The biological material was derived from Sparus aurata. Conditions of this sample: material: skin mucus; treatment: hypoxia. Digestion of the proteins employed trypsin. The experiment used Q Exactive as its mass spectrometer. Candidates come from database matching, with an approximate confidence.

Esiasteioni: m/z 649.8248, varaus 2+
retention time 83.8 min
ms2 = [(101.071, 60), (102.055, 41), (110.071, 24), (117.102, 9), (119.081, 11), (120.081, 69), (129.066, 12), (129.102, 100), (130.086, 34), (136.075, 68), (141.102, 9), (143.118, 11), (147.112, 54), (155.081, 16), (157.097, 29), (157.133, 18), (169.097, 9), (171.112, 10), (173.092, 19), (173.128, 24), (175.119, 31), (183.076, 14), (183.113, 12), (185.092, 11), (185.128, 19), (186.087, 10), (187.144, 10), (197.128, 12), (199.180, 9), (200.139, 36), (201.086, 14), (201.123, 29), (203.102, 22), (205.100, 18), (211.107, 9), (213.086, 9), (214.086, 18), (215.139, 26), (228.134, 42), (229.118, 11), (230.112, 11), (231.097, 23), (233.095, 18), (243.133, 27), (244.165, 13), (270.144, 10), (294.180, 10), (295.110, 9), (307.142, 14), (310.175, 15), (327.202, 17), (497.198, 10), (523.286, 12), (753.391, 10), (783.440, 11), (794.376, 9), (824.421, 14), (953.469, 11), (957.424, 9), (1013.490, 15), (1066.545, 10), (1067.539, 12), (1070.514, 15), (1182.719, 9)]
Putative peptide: TMLEASGVFTSR
Confidence: 85%
Other possibilities: EAENAFLNVYK as its M+1 isotope (prob. 10%)
Modified residues: none
Precursor mass error: +1.1 ppm
Bonds covered: 5 of 11
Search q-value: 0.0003
Taxon: Sparus aurata
Observed mass: 1297.635 Da
Assignments for the leading candidate: {"102.055": "immonium E", "120.081": "immonium F", "175.119": "y1", "205.100": "a2", "233.095": "b2", "753.391": "y7", "824.421": "y8", "953.469": "y9", "1066.545": "y10"}